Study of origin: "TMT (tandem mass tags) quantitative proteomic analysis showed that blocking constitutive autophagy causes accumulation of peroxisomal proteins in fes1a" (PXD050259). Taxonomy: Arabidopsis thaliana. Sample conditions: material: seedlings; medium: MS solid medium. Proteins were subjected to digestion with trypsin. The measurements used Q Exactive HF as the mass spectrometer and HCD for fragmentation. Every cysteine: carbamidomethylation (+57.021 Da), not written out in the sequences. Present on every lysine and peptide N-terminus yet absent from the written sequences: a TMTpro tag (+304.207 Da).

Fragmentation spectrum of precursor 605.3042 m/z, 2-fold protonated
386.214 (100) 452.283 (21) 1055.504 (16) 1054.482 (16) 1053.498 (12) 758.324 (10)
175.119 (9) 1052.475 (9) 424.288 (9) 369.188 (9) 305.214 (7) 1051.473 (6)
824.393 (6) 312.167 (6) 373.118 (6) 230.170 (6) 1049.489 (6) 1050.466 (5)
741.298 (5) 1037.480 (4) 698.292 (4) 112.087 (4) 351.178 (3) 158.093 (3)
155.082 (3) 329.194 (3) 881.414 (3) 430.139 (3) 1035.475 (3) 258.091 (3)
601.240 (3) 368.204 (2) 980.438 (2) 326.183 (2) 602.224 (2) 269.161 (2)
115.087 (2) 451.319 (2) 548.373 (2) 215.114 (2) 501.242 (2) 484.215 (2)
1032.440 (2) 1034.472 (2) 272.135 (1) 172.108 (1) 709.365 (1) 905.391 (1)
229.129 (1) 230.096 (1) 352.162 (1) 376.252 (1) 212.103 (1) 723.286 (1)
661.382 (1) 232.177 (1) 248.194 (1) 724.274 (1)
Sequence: FPCDGPGR
Probability: 99%
Runners-up: -
Chemical formula: C46[13C]7H81N13[15N]2O15S
Theoretical neutral mass: 1208.5933 Da
Intensity explained: 64%
Bonds covered: 5 of 7
Stretches of unproven order: P2-C3, P6-G7
Explained peaks:
112.087	imm. R-17
155.082	internal-GP
158.093	y_1-17
175.119	y_1
212.103	internal-GPG
215.114	y_2-17
230.096	internal-PC-28
258.091	internal-PC
305.214	whole tag
312.167	y_3-17
329.194	y_3
368.204	y_4-18
369.188	y_4-17
373.118	internal-PCD
386.214	y_4
424.288	a_1
430.139	internal-PCDG
452.283	b_1
484.215	y_5-17
501.242	y_5
709.365	b_3
741.298	y_7-17
758.324	y_7
824.393	b_4
881.414	b_5